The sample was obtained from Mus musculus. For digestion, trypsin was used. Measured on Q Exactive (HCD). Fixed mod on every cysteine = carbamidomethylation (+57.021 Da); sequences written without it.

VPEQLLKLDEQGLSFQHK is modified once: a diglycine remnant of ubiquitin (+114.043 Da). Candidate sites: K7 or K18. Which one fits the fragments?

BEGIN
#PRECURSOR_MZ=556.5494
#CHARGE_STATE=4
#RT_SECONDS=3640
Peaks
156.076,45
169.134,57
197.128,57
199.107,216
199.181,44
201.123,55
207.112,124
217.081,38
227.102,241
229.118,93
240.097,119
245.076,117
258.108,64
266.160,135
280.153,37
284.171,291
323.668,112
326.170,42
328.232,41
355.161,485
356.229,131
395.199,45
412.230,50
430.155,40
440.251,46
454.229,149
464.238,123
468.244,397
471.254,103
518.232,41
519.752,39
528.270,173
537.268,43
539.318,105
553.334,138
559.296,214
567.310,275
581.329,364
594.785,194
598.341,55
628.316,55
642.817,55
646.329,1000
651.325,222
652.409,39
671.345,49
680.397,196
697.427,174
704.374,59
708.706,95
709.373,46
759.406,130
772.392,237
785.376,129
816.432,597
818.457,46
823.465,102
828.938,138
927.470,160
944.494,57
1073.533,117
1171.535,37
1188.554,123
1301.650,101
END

With the modification at K7, the peptide reads VPEQLLK[+114.0429]LDEQGLSFQHK. What is seen for y2 at 284.171, y5 at 646.329 and y7 at 816.432 fits K7 and does not fit K18.

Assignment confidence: confident
Annotated peaks:
284.17: y2
412.23: y3
559.30: y4
280.15: y4++
646.33: y5
323.67: y5++
759.41: y6
816.43: y7
944.49: y8
1073.53: y9
537.27: y9++
1188.55: y10
594.79: y10++
1301.65: y11
651.33: y11++
772.39: y12++
828.94: y13++
708.71: y17+++
197.13: b2
326.17: b3
454.23: b4
567.31: b5
680.40: b6
704.37: b11++
266.16: y2-H2O
395.20: y3-NH3
628.32: y5-H2O
927.47: y8-NH3
464.24: y8-NH3++
528.27: y9-H2O++
1171.54: y10-NH3
642.82: y11-NH3++
169.13: a2
539.32: a5
199.11: internal PE-CO
201.12: internal LS
217.08: internal DE-CO
227.10: internal PE
229.12: internal LD
240.10: internal EQ-H2O
245.08: internal DE
258.11: internal EQ
328.23: internal LK[+114.0429]-CO
355.16: internal PEQ
356.23: internal LK[+114.0429]
430.16: internal DEQG
468.24: internal PEQL
471.25: internal K[+114.0429]LD
581.33: internal PEQLL
823.47: internal PEQLLK[+114.0429]